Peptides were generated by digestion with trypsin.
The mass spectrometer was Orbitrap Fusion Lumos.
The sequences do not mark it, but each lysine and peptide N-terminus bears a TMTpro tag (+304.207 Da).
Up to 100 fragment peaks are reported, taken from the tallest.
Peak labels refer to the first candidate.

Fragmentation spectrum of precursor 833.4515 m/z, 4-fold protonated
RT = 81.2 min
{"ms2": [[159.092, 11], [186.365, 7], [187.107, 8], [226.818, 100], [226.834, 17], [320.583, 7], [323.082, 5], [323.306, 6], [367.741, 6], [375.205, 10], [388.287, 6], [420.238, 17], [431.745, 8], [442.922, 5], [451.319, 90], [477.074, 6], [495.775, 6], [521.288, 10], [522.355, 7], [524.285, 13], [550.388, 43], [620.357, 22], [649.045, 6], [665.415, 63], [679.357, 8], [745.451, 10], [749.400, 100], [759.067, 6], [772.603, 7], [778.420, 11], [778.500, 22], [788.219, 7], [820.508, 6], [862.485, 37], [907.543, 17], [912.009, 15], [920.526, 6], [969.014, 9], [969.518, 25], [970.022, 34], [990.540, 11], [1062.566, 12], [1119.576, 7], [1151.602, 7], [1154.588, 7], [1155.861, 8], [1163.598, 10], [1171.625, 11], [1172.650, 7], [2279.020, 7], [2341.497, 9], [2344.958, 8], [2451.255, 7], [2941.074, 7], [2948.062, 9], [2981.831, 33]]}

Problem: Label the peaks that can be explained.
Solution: {"y1": 451.319, "y2": 550.388, "y3": 665.415, "y4": 778.500, "y5": 907.543, "b1": 420.238, "b2": 521.288, "b3": 620.357, "b4": 749.400, "b5": 862.485, "b6": 990.540, "b11++": 912.009, "b12++": 969.518, "b13++": 1062.566, "b14++": 1119.576, "b15-NH3++": 1154.588, "int SV": 187.107, "W immonium": 159.092, "b12++ M+1": 970.022}

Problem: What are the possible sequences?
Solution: DTVEIQGEVDKDWNSVEIDVK - 99%

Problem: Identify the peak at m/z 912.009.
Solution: The peak at m/z 912.009 comes from b11++, that is, the first 11 residues (DTVEIQGEVDK), charge 2+.

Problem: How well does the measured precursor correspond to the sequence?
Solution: The calculated value is m/z 833.4526, and the resulting error is -1.3 ppm.

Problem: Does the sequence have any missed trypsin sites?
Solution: Count: 1. Location: after K11.

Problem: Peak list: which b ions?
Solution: b1, b2, b3, b4, b5, b6, b11, b12, b13 and b14.